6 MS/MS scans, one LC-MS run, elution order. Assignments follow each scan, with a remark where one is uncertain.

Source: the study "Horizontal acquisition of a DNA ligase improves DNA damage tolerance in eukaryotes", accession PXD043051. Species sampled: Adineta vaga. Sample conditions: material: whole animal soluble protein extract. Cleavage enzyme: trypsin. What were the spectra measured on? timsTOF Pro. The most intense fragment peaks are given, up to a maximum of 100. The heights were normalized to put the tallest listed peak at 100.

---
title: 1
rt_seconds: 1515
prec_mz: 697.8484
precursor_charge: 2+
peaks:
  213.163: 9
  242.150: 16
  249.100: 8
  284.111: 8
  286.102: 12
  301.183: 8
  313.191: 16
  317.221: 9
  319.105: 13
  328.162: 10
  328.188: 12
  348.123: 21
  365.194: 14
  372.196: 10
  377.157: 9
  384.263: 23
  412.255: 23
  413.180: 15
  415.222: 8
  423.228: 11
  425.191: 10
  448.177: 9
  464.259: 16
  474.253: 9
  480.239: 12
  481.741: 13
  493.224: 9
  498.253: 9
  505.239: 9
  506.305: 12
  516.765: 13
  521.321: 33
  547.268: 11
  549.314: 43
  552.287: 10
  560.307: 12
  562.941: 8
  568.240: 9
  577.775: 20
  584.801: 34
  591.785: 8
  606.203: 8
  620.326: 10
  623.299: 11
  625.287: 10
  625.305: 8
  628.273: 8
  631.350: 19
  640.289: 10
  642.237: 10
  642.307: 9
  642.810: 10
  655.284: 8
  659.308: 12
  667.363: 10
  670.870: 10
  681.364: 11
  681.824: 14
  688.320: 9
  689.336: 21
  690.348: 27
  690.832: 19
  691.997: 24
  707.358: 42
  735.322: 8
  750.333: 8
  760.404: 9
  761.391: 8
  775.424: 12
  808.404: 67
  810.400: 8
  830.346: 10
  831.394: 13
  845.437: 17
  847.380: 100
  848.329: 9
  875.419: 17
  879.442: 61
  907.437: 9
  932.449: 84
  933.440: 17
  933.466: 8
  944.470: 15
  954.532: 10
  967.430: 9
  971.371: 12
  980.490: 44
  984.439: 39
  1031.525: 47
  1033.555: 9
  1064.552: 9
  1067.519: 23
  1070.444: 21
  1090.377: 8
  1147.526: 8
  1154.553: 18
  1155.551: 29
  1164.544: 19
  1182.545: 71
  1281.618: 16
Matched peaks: no ion series assigned
Assignment: no reliable match
Measured neutral mass: 1393.682 Da

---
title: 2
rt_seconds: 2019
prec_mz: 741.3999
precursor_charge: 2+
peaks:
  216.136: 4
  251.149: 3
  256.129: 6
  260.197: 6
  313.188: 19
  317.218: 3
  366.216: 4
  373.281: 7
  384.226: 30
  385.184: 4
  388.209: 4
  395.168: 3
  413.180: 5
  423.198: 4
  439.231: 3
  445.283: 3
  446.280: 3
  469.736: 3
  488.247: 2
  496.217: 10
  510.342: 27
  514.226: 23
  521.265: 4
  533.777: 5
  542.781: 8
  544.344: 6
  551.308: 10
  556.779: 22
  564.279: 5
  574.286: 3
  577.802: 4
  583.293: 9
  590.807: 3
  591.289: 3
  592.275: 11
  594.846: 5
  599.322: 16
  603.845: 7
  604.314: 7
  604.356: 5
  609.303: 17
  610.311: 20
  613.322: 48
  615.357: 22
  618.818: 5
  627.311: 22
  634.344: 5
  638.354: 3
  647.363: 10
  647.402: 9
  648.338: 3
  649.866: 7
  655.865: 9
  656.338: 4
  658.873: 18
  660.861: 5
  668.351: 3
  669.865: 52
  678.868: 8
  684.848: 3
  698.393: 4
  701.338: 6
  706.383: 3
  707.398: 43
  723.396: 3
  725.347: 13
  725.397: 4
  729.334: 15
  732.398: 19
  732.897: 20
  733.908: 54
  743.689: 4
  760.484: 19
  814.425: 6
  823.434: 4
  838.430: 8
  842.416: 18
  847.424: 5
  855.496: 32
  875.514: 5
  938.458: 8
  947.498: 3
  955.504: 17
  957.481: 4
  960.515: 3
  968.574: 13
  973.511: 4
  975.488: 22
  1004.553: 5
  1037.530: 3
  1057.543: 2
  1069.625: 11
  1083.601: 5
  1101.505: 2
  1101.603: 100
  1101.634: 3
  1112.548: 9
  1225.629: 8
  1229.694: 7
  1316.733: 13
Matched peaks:
* 317.218 = y3
* 445.283 = y4
* 469.736 = b9(2+)
* 544.344 = y5
* 574.286 = b11-18(2+)
* 583.293 = b11(2+)
* 609.303 = b6-18
* 618.818 = b12(2+)
* 627.311 = b6
* 638.354 = y12-18(2+)
* 647.363 = y12(2+)
* 668.351 = b13(2+)
* 732.398 = p-18(2+)
* 732.897 = p-17(2+)
* 823.434 = b8
* 855.496 = y8
* 938.458 = b9
* 1037.530 = b10
Assignment: TSTHTVPVDVQAVK
Confidence: 75%
Measured neutral mass: 1480.785 Da

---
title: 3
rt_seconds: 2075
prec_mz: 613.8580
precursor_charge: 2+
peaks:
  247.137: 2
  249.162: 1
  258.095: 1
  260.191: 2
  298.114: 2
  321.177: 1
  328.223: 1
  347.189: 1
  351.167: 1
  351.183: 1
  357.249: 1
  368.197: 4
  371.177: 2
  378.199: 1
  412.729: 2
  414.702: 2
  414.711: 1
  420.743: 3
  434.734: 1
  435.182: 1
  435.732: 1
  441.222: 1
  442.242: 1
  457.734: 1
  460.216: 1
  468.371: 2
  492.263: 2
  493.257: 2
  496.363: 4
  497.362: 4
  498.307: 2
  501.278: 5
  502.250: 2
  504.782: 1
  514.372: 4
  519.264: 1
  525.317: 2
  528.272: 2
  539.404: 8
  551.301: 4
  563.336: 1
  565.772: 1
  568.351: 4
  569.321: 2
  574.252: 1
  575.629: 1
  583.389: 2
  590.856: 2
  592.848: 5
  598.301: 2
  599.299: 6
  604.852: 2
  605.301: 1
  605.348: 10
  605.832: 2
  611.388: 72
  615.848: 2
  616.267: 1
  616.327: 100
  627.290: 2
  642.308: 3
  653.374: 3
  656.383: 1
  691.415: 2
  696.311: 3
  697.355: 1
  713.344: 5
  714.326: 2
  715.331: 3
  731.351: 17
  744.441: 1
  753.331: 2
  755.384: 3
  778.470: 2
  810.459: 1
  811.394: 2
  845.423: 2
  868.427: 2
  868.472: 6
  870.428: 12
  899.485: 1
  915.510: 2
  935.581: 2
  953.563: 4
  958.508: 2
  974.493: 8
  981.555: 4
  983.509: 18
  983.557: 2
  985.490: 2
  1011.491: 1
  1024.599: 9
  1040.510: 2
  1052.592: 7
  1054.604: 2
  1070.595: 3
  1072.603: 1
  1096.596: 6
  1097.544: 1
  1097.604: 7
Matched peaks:
* 371.177 = PC(cam)L internal
* 492.263 = y8-17(2+)
* 496.363 = b4
* 498.307 = LIRD internal
* 583.389 = a5
* 599.299 = y5-17
* 604.852 = p-18(2+)
* 605.348 = p-17(2+)
* 611.388 = b5
* 616.327 = y5
* 691.415 = b6-17
* 713.344 = y6-18
* 714.326 = y6-17
* 731.351 = y6
* 868.472 = b7
* 870.428 = y7-17
* 953.563 = a8
* 981.555 = b8
* 983.509 = y8-17
* 1024.599 = a9
* 1052.592 = b9
* 1096.596 = y9-17
* 1097.604 = y9-17 13C
Assignment: ILIRDPC(cam)LAR
Confidence: 95%
Modifications: carbamidomethylation on C7
Measured neutral mass: 1225.701 Da

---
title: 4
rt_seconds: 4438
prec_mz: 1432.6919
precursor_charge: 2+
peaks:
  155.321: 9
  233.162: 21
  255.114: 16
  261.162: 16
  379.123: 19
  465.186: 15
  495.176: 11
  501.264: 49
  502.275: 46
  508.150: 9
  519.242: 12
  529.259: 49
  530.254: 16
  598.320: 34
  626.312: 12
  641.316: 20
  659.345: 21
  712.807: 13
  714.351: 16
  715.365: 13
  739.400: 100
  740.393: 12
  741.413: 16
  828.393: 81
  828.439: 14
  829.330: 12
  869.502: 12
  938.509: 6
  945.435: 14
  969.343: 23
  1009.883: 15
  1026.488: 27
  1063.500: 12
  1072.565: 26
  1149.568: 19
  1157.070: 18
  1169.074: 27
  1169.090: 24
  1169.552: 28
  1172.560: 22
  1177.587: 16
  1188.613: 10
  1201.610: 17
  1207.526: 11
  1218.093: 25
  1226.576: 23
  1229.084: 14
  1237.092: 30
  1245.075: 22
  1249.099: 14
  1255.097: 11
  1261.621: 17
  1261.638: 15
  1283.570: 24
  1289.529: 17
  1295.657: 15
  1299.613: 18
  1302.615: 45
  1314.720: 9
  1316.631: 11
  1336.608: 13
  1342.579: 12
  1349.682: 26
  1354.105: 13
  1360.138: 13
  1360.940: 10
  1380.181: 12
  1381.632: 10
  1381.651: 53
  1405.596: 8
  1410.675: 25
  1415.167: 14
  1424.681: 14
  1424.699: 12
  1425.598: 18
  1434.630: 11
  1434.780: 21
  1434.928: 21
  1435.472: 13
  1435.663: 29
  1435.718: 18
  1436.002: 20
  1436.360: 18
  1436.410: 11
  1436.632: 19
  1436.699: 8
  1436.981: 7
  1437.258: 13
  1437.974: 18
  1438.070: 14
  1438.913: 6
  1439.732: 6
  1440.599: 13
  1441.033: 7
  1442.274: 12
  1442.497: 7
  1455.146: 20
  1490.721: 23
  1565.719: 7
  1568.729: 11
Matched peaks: no ion series assigned
Assignment: no reliable match
Measured neutral mass: 2863.369 Da

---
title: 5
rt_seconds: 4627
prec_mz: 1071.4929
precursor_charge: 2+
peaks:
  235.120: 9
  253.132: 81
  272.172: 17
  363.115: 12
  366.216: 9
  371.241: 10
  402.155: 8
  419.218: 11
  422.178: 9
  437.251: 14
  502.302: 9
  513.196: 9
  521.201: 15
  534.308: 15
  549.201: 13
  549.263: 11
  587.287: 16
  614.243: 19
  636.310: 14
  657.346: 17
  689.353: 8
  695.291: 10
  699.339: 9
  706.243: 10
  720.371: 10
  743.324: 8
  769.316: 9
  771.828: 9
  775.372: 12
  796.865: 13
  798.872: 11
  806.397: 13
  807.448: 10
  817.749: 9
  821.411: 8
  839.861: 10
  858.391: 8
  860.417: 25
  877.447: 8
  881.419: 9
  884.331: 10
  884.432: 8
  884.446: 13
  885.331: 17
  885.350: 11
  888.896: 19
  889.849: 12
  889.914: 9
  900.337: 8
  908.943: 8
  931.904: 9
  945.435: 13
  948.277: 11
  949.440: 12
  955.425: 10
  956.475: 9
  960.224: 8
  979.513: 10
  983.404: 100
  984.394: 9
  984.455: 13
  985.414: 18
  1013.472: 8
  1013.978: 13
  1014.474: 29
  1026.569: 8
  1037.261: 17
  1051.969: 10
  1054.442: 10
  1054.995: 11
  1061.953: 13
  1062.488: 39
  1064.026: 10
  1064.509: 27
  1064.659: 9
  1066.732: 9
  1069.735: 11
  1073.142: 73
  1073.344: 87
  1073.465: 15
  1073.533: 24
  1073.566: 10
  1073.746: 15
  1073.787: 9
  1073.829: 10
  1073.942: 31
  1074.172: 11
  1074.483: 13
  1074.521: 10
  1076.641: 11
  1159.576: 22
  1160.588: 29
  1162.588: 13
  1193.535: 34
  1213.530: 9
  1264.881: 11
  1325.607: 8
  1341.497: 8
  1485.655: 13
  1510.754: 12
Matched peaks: no ion series assigned
Assignment: unknown
Measured neutral mass: 2140.971 Da

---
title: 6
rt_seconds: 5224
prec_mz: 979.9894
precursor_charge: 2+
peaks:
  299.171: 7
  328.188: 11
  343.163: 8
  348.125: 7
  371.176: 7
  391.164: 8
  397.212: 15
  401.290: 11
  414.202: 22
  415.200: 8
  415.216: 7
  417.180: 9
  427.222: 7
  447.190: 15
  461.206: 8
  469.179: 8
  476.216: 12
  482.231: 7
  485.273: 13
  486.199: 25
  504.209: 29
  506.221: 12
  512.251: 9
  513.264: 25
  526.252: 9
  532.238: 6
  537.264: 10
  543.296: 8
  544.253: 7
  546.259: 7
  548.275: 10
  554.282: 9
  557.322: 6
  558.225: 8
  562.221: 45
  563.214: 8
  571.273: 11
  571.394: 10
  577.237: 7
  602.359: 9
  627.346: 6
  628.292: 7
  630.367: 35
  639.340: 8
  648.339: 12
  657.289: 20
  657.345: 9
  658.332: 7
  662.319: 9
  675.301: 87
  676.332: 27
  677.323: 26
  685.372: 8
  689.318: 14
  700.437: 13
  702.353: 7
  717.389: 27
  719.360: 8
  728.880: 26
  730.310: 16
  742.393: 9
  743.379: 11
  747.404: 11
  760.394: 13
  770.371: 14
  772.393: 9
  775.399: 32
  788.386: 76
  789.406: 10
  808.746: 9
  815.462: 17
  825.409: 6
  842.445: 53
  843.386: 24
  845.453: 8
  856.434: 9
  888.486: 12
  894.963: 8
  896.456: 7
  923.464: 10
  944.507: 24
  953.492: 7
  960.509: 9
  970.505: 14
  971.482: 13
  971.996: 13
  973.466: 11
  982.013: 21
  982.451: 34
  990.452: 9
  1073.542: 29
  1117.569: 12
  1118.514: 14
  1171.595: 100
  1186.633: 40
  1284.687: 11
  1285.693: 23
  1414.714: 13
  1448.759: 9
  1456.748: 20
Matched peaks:
* 328.188 = b3
* 343.163 = DLN internal
* 348.125 = SME internal
* 397.212 = b4-18
* 415.216 = b4
* 447.190 = VSME internal
* 461.206 = SMEI internal
* 546.259 = b5
* 602.359 = y5
* 657.289 = b6-18
* 675.301 = b6
* 717.389 = y6
* 760.394 = a7
* 770.371 = b7-18
* 788.386 = b7
* 923.464 = y16(2+)
* 971.482 = p-17(2+)
* 982.451 = b9-18
* 1171.595 = y10
* 1284.687 = y11
Assignment: IDVSMEIPDEIDLNSLR
Confidence: 45%
Other possibilities: LDVSMEIPDEIDLNSLR (45%)
Measured neutral mass: 1957.964 Da